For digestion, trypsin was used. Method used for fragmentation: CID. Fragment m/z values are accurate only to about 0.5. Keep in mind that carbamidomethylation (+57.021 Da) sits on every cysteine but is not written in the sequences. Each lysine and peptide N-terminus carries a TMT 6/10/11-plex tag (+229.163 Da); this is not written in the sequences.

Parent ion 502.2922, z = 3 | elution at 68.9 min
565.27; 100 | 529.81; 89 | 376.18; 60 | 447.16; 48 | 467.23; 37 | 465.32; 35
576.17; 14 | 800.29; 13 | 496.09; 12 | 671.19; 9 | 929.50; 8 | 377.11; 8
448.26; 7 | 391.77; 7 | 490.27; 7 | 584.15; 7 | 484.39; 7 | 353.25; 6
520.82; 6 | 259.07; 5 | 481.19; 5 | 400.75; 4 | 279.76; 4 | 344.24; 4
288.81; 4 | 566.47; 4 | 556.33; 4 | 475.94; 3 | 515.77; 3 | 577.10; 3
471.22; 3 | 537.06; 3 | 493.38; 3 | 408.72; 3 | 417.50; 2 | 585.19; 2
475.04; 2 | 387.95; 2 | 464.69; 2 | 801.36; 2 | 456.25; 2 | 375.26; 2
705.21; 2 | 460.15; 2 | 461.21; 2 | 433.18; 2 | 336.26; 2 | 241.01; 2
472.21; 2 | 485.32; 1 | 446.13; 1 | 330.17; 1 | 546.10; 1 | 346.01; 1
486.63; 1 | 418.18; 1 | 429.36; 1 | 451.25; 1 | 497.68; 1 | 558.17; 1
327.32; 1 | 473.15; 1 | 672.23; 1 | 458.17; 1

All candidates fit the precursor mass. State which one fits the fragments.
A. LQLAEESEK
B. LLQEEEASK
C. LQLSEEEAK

C, which is LQLSEEEAK.

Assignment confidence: 0.99
What each peak is:
  565.27 b(8)++
  529.81 b(7)++
  376.18 y(1)
  447.16 y(2)
  465.32 b(6)++
  576.17 y(3)
  800.29 b(5)
  496.09 precursor-H2O+++
  671.19 b(4)
  929.50 b(6)
  377.11 y(1) isotope
  448.26 y(2) isotope
  584.15 b(3)
  353.25 y(4)++
  400.75 b(5)++
  577.10 y(3) isotope
  471.22 b(2)
  585.19 b(3) isotope
  801.36 b(5) isotope
  705.21 y(4)
  672.23 b(4) isotope